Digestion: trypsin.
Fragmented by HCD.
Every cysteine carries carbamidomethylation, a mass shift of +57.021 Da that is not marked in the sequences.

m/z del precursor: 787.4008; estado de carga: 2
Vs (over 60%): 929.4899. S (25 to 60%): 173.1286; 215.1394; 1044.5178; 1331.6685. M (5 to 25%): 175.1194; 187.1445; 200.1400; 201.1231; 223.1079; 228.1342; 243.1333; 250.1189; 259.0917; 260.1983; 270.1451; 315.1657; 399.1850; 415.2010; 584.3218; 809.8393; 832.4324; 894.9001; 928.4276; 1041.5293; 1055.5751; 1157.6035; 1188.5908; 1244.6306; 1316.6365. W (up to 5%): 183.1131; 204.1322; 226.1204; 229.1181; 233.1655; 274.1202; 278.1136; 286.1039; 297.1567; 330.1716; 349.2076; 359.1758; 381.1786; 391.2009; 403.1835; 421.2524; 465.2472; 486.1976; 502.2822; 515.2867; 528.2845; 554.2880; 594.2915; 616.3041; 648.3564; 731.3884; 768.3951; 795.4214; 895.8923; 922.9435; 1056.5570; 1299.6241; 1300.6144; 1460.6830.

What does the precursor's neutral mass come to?
First m/z − 1.00728, then × 2: 1572.787 Da.

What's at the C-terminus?
R, arginine.

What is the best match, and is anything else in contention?
IESSLDPTFYFVR - 99%

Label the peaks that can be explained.
173.1286,int(SL-CO)
175.1194,y1
183.1131,int(SL-H2O)
201.1231,int(SL)
215.1394,a2
229.1181,int(LD)
243.1333,b2
330.1716,b3
399.1850,b4-H2O
403.1835,int(SSLD)
421.2524,y3
465.2472,y7 2+
584.3218,y4
731.3884,y5
832.4324,y6
929.4899,y7
1044.5178,y8
1157.6035,y9
1244.6306,y10
1300.6144,b11
1331.6685,y11
Another precursor seems to contribute: KNYIFIFGEITTK [z=2] - y3 349.2076, y6 648.3564, y7 795.4214, y9 1055.5751